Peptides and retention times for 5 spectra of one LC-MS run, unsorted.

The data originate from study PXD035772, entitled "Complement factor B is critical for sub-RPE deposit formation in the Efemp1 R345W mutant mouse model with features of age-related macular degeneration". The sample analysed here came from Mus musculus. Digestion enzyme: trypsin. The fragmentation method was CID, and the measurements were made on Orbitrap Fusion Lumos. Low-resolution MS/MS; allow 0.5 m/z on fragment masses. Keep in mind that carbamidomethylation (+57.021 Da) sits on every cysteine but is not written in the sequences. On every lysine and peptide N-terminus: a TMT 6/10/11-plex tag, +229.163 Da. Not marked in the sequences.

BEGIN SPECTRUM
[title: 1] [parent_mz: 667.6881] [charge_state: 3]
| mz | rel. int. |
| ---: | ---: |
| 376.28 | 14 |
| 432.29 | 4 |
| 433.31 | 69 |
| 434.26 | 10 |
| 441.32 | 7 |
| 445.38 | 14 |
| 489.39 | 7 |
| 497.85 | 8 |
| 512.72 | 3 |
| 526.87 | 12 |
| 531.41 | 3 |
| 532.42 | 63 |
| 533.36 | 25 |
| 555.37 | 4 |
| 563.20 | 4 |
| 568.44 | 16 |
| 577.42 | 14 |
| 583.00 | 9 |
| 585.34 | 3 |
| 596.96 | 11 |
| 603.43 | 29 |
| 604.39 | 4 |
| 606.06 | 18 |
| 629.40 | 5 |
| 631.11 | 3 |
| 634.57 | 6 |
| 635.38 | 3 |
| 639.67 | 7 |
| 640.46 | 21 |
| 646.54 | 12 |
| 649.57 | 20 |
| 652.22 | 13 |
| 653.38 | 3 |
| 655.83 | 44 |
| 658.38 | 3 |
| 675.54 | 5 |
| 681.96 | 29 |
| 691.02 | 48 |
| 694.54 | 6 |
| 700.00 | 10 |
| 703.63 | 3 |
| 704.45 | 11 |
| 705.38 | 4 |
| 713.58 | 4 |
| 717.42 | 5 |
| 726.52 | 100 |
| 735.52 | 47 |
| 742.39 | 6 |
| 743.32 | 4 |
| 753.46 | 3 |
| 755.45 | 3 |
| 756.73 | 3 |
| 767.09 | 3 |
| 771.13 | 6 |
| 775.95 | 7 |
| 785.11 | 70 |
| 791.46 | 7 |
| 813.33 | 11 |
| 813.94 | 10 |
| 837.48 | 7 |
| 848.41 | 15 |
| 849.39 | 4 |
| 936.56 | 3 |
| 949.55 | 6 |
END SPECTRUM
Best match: FDHIM[Oxidation]YTGSTAVGK
Confidence in the match: firm
Competing matches: nothing close
Fragment annotation:
376.28,y1 +K
433.31,y2 +G
532.42,y3 +V
603.43,y4 +A
704.45,y5 +T
791.46,y6 +S
848.41,y7 +G
949.55,y8 +T
755.45,y12^2
629.40,b3 +FDH
742.39,b4 +I
445.38,b5^2 +M[Oxidation]
526.87,b6^2 +Y
577.42,b7^2 +T
606.06,b8^2 +G
649.57,b9^2 +S
700.00,b10^2 +T
735.52,b11^2 +A
785.11,b12^2 +V
568.44,b7-H2O^2
596.96,b8-H2O^2
640.46,b9-H2O^2
691.02,b10-H2O^2
726.52,b11-H2O^2
813.33,b13^2 or y13^2
434.26,y2 M+1
533.36,y3 M+1
604.39,y4 M+1
705.38,y5 M+1
743.32,b4 M+1
849.39,y7 M+1
tR = 111.5 min

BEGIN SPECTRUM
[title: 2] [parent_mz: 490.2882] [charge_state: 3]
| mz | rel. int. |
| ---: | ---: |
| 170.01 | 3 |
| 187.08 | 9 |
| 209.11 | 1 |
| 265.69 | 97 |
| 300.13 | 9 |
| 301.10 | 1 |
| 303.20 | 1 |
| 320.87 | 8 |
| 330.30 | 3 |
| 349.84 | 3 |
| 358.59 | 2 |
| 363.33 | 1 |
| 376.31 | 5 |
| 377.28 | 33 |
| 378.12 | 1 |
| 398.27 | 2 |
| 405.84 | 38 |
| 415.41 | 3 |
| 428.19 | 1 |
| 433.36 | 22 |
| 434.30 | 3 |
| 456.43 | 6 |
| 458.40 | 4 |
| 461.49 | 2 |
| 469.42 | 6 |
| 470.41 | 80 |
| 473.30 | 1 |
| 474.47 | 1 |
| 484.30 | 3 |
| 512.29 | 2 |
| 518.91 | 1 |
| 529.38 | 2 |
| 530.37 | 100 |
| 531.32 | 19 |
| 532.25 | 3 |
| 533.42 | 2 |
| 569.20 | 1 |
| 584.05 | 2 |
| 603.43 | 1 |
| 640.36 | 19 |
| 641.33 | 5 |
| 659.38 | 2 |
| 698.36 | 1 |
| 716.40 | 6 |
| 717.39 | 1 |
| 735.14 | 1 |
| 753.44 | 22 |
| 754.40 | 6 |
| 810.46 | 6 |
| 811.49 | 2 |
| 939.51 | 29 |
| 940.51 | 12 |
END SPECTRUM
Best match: GPQGALGEPGK
Confidence in the match: firm
Competing matches: nothing close
Fragment annotation:
376.31,y1 +K
433.36,y2 +G
530.37,y3 +P
265.69,y3^2
659.38,y4 +E
330.30,y4^2
716.40,y5 +G
512.29,b3 +GPQ
640.36,b5 +GA
320.87,b5^2
753.44,b6 +L
377.28,b6^2
810.46,b7 +G
405.84,b7^2
939.51,b8 +E
470.41,b8^2
349.84,y5-H2O^2
434.30,y2 M+1
531.32,y3 M+1
717.39,y5 M+1
754.40,b6 M+1
940.51,b8 M+1
tR = 67.3 min

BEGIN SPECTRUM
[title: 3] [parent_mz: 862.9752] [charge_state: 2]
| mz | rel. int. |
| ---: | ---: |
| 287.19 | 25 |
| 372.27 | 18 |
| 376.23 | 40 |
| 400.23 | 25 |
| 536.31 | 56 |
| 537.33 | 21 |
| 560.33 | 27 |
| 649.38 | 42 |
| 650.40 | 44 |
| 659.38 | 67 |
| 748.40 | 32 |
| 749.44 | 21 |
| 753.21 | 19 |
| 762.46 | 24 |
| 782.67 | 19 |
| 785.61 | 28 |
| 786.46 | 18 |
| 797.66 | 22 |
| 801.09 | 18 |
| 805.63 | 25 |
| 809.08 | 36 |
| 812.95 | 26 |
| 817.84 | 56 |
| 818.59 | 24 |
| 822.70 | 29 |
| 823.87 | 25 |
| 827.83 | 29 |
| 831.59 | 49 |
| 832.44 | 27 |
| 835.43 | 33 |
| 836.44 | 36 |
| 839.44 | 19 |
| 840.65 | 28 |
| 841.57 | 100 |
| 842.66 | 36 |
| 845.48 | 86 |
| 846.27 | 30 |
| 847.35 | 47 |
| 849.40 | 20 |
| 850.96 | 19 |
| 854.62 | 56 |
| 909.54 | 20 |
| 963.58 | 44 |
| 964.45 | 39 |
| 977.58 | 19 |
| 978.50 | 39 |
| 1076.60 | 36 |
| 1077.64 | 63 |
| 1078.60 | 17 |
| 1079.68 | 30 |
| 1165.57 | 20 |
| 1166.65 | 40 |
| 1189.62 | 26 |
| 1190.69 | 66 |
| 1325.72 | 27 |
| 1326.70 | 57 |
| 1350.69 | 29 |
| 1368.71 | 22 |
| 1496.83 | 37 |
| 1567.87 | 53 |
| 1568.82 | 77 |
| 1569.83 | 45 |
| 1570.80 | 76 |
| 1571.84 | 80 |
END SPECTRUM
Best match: GICSTTNILCK
Confidence in the match: firm
Competing matches: nothing close
Fragment annotation:
376.23,y1 +K
536.31,y2 +C
649.38,y3 +L
762.46,y4 +I
977.58,y6 +TN
1165.57,y8 +ST
1325.72,y9 +C
287.19,b1 +G
400.23,b2 +I
560.33,b3 +C
748.40,b5 +ST
849.40,b6 +T
963.58,b7 +N
1076.60,b8 +I
1189.62,b9 +L
372.27,a2
537.33,y2 M+1
tR = 130.0 min

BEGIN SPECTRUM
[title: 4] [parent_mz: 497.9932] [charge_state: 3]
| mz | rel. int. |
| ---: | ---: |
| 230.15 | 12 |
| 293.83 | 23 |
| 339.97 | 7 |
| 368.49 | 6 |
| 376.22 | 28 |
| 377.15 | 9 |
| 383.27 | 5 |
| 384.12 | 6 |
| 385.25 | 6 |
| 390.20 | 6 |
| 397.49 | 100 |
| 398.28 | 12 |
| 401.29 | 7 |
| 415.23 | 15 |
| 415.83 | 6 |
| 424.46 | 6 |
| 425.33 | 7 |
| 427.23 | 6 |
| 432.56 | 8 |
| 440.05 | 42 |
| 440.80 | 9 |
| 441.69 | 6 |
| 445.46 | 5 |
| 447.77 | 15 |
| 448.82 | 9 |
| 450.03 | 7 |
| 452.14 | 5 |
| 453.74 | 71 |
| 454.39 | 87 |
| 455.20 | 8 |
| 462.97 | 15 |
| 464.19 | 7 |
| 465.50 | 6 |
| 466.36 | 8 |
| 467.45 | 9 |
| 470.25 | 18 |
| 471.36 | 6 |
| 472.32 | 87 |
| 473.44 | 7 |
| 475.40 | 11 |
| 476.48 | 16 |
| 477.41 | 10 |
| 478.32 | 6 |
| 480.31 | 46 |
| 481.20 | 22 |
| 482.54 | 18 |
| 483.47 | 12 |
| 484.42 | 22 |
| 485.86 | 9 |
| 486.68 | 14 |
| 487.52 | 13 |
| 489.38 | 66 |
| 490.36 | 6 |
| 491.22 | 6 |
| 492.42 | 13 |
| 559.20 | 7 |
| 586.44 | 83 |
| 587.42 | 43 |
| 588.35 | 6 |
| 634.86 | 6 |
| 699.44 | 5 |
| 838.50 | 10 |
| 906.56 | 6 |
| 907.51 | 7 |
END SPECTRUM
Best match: IVVHDIPIK
Confidence in the match: good
Competing matches: nothing close
Fragment annotation:
376.22,y1 +K
489.38,y2 +I
586.44,y3 +P
293.83,y3^2
699.44,y4 +I
476.48,y6^2 +HD
339.97,b4^2
397.49,b5^2 +D
906.56,b6 +I
453.74,b6^2
467.45,y6-H2O^2
377.15,y1 M+1
490.36,y2 M+1
587.42,y3 M+1
tR = 133.9 min

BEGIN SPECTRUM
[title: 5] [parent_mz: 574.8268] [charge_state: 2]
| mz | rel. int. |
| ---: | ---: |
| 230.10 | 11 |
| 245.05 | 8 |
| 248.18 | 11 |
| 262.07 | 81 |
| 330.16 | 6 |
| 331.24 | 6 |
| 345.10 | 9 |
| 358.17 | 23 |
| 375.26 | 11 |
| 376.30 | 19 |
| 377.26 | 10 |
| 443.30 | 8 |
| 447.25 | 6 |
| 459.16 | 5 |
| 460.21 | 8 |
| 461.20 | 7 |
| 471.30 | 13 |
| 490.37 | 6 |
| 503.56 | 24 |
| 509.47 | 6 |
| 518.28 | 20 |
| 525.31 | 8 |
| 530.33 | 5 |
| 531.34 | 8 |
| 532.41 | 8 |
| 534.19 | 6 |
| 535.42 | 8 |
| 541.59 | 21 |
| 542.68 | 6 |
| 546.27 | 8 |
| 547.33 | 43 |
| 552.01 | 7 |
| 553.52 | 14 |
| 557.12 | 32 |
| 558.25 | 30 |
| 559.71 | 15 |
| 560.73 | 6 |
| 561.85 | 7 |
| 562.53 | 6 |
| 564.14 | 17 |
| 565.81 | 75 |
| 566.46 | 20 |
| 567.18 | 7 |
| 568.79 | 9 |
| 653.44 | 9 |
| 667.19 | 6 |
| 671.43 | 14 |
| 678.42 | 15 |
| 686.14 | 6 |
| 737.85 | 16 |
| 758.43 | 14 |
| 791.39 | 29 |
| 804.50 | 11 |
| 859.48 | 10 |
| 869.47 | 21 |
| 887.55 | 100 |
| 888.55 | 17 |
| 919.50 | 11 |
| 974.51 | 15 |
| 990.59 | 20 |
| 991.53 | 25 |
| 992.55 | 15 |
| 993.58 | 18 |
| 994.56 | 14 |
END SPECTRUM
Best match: QLSLSESR
Confidence in the match: firm
Competing matches: nothing close
Fragment annotation:
262.07,y2 +SR
678.42,y6
791.39,y7 +L
358.17,b1 +Q
471.30,b2 +L
671.43,b4 +SL
758.43,b5 +S
887.55,b6 +E
974.51,b7 +S
245.05,y2-NH3
460.21,y4-H2O
653.44,b4-H2O
869.47,b6-H2O
330.16,a1
443.30,a2
530.33,a3
859.48,a6
565.81,parent-H2O^2
888.55,b6 M+1
tR = 56.3 min